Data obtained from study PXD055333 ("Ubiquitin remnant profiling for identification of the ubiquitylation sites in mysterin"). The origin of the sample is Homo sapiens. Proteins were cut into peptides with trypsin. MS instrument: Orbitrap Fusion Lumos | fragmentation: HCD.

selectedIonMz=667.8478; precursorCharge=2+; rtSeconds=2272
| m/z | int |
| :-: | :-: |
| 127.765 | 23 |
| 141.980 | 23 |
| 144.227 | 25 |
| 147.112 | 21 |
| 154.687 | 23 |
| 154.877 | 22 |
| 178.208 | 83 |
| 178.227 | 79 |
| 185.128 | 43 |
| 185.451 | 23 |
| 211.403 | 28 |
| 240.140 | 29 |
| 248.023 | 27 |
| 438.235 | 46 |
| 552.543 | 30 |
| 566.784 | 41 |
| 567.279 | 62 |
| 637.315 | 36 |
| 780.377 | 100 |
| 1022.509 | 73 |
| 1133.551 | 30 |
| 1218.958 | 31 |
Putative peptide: LAQK[+114.0429]NPMYQK [99%]
Mods: a diglycine remnant of ubiquitin on K4
Molecular formula: C58H95N17O17S
Backbone bonds with an ion: 5 of 9
Precursor neutral mass: 1333.681 Da
Explained peaks:
  780.377 y6
  1022.509 y7
  567.279 y8-NH3(2+)
  438.235 y3
  185.128 b2
  1133.551 y8-NH3
  147.112 y1